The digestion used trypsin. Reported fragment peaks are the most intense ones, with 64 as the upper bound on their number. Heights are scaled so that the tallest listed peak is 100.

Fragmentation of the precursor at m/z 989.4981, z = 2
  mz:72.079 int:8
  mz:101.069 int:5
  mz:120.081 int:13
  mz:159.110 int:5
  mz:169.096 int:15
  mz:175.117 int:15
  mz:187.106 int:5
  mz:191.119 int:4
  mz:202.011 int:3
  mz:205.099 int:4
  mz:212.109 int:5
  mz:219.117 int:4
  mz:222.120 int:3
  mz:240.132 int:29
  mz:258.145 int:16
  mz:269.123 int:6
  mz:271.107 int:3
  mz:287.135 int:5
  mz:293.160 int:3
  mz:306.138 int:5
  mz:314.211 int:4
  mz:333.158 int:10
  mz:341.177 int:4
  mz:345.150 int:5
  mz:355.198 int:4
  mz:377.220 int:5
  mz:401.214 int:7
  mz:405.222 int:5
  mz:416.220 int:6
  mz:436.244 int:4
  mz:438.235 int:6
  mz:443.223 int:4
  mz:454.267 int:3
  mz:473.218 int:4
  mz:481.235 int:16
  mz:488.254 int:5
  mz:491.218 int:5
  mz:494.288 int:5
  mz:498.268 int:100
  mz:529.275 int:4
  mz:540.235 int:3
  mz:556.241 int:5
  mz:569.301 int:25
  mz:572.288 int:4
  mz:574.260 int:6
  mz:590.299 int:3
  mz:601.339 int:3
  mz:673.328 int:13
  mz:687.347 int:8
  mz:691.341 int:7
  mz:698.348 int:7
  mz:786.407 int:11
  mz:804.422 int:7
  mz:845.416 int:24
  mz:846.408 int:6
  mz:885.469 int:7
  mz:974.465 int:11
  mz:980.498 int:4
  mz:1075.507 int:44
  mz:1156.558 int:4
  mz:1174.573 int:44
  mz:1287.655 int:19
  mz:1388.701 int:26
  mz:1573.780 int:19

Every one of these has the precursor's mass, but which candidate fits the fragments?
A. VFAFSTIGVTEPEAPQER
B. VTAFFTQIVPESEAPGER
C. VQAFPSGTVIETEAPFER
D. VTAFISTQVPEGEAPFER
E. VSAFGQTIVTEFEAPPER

E, that is, VSAFGQTIVTEFEAPPER. Series b and y, matched ions: 2 for A, 2 for B, 2 for C, 1 for D and 17 for E.

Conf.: 99%
Peaks accounted for: Imm-V at 72.079, Imm-Q at 101.069, Imm-F at 120.081, a2 at 159.110, b2-H2O at 169.096, y1 at 175.117, b2 at 187.106, AF-CO internal at 191.119, FG internal at 205.099, AF internal at 219.117, b3-H2O at 240.132, b3 at 258.145, y2-NH3 at 287.135, TIV internal at 314.211, FGQ internal at 333.158, y3 at 401.214, y4-NH3 at 481.235, y4 at 498.268, y5 at 569.301, b6-H2O at 572.288, b6 at 590.299, b7-H2O at 673.328, b7 at 691.341, y6 at 698.348, b8-H2O at 786.407, b8 at 804.422, y7 at 845.416, y7 iso1 at 846.408, b9-H2O at 885.469, y8 at 974.465, prec-H2O++ at 980.498, y9 at 1075.507, y10-H2O at 1156.558, y10 at 1174.573, y11 at 1287.655, y12 at 1388.701, y14 at 1573.780